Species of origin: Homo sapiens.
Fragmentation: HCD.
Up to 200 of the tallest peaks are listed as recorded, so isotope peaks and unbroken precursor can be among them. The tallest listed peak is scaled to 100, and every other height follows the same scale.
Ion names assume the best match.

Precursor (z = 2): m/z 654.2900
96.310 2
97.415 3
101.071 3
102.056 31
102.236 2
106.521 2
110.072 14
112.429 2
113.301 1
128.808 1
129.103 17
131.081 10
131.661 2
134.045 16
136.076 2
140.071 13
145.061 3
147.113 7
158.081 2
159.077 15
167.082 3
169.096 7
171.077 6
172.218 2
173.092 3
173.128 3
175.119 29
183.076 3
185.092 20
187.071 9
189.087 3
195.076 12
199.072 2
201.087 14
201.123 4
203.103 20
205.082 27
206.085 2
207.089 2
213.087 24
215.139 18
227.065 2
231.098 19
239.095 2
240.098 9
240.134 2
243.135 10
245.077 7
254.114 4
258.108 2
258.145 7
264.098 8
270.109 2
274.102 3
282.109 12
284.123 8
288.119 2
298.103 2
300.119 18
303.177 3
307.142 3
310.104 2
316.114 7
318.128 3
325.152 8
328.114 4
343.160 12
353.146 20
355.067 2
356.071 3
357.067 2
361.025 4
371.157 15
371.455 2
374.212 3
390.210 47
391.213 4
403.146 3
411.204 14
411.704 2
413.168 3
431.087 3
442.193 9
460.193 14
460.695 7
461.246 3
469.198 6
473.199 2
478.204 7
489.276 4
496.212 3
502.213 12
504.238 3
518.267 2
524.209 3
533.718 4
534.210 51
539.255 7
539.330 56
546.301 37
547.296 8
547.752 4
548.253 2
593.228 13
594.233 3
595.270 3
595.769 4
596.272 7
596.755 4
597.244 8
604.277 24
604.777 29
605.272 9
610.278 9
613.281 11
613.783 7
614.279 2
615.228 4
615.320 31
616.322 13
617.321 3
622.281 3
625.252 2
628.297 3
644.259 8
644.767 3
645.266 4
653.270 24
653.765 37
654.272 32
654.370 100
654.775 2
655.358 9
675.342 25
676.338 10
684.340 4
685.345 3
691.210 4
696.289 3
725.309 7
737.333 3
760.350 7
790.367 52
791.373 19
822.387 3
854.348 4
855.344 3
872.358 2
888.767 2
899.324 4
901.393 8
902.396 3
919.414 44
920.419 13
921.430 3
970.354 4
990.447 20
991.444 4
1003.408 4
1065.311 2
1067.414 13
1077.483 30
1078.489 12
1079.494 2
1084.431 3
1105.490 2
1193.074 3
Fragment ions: immonium Q at 101.071, a1 at 102.056, y1 at 175.119, a2 at 203.103, b2-H2O at 213.087, b2 at 231.098, int SAE-H2O at 270.109, int SAE at 288.119, int AED-H2O at 298.103, b3-H2O at 300.119, y2 at 303.177, int AED at 316.114, b3 at 318.128, b4-H2O at 371.157, y3 at 390.210, y3 iso1 at 391.213, int SAED at 403.146, y4 at 489.276, y5 at 546.301, b6-H2O at 615.228, y6 at 675.342, y7 at 790.367, y7 iso1 at 791.373, y8-H2O at 901.393, y8-H2O iso1 at 902.396, y8 at 919.414, y8 iso1 at 920.419, y8 iso2 at 921.430, y9 at 990.447, y9 iso1 at 991.444, y10 at 1077.483, y10 iso1 at 1078.489, y10 iso2 at 1079.494
Matches:
1. ETSAEDEGVSQR [high]
Calculated mass: 1306.5637 Da; Intensity explained: 31%; From protein: Chloride intracellular channel protein 1 (CLIC1, O00299); Protein positions: 154-165; Neutral mass: 1306.565 Da